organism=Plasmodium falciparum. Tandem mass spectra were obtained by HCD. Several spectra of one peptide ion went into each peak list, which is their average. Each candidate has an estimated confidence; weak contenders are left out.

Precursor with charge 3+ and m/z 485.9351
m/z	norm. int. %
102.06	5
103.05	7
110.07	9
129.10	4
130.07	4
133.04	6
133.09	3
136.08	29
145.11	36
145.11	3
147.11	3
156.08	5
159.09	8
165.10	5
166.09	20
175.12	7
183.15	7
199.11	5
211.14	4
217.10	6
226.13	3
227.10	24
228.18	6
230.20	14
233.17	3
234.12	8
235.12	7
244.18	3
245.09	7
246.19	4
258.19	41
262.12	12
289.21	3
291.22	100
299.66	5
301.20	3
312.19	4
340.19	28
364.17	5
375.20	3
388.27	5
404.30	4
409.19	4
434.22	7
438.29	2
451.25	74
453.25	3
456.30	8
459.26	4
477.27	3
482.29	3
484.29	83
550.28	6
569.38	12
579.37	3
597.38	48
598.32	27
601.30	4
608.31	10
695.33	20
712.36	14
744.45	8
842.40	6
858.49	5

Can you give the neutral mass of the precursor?
(m/z − 1.00728) × 3 = 1454.783 Da.

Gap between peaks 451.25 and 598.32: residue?
Difference 147.07, in line with phenylalanine (F) (residue mass 147.07).

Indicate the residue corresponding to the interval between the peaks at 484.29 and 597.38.
Difference 113.09, in line with leucine or isoleucine (L/I) (residue mass 113.08).

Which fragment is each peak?
291.22 y1; 451.25 y2; 226.13 y2++; 598.32 y3; 299.66 y3++; 712.36 y4; 258.19 b1; 484.29 b3; 597.38 b4; 744.45 b5; 858.49 b6; 434.22 y2-NH3; 695.33 y4-NH3; 842.40 y5-NH3; 579.37 b4-H2O; 230.20 a1; 456.30 a3; 569.38 a4; 199.11 internal-PE-CO; 227.10 internal-PE; 234.12 internal-FN-CO; 262.12 internal-FN; 340.19 internal-PEL; 375.20 internal-LFN; 409.19 internal-FNF; 601.30 internal-PELFN; 102.06 imm E; 133.04 imm C(cam); 145.11 whole tag

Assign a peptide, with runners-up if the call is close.
(itraq4)-LPELFNFC(cam)K(itraq4)
Probability: 99%
Competing matches: none

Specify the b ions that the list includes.
b1, b3, b4, b5 and b6.

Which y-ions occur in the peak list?
y1, y2, y3 and y4.

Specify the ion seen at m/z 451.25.
The ion observed at m/z 451.25 is y2. It represents the last 2 residues (CK), charge 1+.